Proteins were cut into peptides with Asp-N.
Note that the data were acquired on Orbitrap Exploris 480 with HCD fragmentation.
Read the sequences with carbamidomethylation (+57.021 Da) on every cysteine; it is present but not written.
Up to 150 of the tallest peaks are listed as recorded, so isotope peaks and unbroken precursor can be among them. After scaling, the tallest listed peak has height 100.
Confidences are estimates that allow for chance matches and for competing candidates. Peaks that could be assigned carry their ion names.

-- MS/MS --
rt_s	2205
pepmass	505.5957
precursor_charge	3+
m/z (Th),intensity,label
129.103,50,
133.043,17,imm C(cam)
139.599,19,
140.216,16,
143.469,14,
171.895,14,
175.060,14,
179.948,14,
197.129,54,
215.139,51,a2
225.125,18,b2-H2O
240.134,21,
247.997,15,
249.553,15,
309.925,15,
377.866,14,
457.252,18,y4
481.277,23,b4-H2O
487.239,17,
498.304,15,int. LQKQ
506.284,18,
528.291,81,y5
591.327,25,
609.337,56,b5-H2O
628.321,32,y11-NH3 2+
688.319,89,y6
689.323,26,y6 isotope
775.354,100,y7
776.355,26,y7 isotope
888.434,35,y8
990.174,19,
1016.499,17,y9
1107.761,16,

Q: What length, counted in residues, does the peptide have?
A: Number of residues: 13.

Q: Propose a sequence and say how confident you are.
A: ELQKQLSCARPNA [99%]

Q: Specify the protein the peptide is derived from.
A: E3 ubiquitin protein ligase (LOC113491748, A0A7E5V8V6), residues 632 to 644.

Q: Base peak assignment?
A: The peak at m/z 775.354 is assigned to y7, which represents the last 7 residues (SCARPNA), charge 1+.

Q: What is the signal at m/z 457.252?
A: The signal at m/z 457.252 is annotated y4: the last 4 residues (RPNA), charge 1+.